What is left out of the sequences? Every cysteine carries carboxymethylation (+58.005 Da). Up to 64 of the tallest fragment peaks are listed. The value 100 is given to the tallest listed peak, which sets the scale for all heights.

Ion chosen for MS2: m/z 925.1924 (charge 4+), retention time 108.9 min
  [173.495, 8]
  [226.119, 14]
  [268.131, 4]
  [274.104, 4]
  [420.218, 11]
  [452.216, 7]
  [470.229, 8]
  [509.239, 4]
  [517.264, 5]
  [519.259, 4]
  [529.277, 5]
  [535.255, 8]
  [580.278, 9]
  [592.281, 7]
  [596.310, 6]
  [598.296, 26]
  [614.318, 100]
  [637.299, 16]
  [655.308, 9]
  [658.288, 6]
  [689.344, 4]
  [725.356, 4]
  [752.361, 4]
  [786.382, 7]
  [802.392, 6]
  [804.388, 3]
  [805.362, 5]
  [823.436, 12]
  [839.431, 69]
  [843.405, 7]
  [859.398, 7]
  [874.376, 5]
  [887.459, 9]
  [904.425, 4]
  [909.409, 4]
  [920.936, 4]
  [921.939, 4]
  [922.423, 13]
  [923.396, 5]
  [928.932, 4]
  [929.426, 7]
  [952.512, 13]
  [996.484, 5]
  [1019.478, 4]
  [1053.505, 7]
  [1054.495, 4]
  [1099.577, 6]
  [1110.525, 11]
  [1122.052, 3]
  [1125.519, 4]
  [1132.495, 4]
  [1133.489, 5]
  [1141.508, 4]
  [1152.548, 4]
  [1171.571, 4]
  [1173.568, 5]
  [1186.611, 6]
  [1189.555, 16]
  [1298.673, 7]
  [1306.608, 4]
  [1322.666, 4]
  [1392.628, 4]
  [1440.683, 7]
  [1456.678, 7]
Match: TGDAGPVGPP[Oxidation]GPP[Oxidation]GP[Oxidation]PGPPGPPSGGFDFSFLPQPP[Oxidation]QEK (0.15); or TGDAGPVGPP[Oxidation]GPP[Oxidation]GPPGP[Oxidation]PGPPSGGFDFSFLPQPP[Oxidation]QEK (0.15); or other (0.70)
The site of the modification is ambiguous.
Peak identities (best match): 226.12: internal PQ, 268.13: internal GPP[Oxidation], 274.10: b3, 420.22: y7++, 517.26: y4, 519.26: internal P[Oxidation]PGPPG, 535.26: internal PP[Oxidation]GPP[Oxidation]G, 580.28: b7-H2O, 596.31: y5-H2O, 614.32: y5, 637.30: b8-H2O, 655.31: b8, 725.36: y6-NH3, 752.36: b9, 839.43: y7, 904.43: b11-H2O, 920.94: parent-NH3++++, 922.42: b11, 952.51: y8, 1019.48: b12, 1099.58: y9, 1186.61: y10, 1189.56: b14, 1456.68: b17

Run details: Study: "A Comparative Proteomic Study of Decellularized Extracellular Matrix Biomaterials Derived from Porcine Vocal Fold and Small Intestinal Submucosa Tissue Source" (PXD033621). The sample was sourced from Sus scrofa. The protease here was trypsin. The instrument in this experiment was Orbitrap Fusion.